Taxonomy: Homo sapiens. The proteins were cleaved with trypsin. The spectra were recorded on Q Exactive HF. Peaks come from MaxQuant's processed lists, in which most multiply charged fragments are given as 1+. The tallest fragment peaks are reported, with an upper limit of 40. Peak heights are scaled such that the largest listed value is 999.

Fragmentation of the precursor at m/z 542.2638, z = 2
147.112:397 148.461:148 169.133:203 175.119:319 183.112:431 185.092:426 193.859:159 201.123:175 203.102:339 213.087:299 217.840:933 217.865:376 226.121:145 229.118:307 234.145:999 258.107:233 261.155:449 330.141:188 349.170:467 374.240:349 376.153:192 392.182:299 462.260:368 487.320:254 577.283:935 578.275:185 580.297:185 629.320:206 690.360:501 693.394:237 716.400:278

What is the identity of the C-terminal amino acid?
Residue: lysine (K).

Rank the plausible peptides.
1. ETYLDLDSK	very high, 99%

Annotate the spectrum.
- y1, 147.11
- internal LD-CO, 201.12
- a2, 203.10
- b2-H2O, 213.09
- internal LD, 229.12
- y2, 234.15
- y3, 349.17
- b3-H2O, 376.15
- internal YLD, 392.18
- y4, 462.26
- y5, 577.28
- y6, 690.36

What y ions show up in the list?
y1, y2, y3, y4, y5 and y6.

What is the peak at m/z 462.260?
m/z 462.260 is y4: the last 4 residues (LDSK), charge 1+.

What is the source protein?
Structural maintenance of chromosomes protein 6 (SMC6, Q96SB8), residues 900 to 908.